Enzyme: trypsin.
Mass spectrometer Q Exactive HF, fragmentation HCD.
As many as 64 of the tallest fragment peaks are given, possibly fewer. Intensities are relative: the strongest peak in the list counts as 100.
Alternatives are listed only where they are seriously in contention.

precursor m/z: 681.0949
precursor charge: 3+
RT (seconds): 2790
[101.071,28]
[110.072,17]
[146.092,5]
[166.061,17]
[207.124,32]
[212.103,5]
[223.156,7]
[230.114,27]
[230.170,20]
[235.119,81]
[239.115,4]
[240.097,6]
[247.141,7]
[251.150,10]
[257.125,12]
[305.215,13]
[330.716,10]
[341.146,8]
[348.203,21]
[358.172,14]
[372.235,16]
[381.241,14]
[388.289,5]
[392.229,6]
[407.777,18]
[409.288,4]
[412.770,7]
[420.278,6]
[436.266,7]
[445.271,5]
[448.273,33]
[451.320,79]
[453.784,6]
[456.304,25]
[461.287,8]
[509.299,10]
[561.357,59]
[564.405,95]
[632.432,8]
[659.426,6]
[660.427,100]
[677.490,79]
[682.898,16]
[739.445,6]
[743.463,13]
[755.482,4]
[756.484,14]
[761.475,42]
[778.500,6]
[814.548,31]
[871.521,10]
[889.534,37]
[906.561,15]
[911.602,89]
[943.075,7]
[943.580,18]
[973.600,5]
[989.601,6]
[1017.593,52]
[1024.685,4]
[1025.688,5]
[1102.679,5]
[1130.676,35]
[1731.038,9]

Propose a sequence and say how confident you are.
{"(tmtpro)-E(me)LVTQQLPHLLK(tmtpro)": "good, 90%"}

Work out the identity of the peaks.
y1 (451.32), y2 (564.41), y3 (677.49), y4 (814.55), y4^2 (407.78), y5 (911.60), y5^2 (456.30), y6 (1024.69), y9^3 (461.29), b1 (448.27), b2 (561.36), b3 (660.43), b4 (761.48), b5 (889.53), b6 (1017.59), b7 (1130.68), b9^2 (682.90), b10^2 (739.45), b4-H2O (743.46), b5-H2O (871.52), a1 (420.28), a3 (632.43), a6 (989.60), a7 (1102.68), PH-CO internal (207.12), TQ-H2O internal (212.10), HL-CO internal (223.16), TQ internal (230.11), PH internal (235.12), HL internal (251.15), QQ internal (257.13), LPH internal (348.20), TQQ internal (358.17), imm Q (101.07), imm H (110.07), cleaved tag (305.22), y6 M+1 (1025.69)